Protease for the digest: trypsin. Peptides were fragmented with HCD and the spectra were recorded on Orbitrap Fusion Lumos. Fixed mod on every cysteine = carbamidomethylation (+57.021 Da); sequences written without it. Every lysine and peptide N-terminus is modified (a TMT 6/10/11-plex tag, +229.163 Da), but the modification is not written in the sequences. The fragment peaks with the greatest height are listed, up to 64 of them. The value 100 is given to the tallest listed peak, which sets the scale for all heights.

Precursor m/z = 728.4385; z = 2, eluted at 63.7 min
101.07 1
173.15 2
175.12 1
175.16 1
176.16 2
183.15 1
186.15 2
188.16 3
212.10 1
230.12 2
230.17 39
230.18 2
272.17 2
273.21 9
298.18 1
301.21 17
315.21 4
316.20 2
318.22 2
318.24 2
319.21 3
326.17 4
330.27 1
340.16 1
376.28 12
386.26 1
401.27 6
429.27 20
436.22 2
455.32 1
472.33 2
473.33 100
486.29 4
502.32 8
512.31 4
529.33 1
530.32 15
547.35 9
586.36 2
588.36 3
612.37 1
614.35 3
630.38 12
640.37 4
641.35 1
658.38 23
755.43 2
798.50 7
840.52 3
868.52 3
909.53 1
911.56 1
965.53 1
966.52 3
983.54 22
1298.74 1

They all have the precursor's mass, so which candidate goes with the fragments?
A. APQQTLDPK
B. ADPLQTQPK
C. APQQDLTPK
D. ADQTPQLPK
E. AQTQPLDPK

Candidate E. The counts of b and y ions that match are 7 for A, 4 for B, 4 for C, 4 for D and 11 for E.

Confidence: confident, 99%
Annotated peaks: 101.07: imm Q; 212.10: int. QT-H2O; 230.12: int. QT; 230.17: intact tag; 273.21: a1; 301.21: b1; 326.17: int. PLD; 376.28: y1; 401.27: a2; 429.27: b2; 455.32: y2-H2O; 473.33: y2; 502.32: a3; 512.31: b3-H2O; 530.32: b3; 588.36: y3; 630.38: a4; 640.37: b4-H2O; 641.35: b4-NH3; 658.38: b4; 755.43: b5; 798.50: y5; 840.52: a6; 868.52: b6; 909.53: y6-NH3; 965.53: b7-H2O; 966.52: b7-NH3; 983.54: b7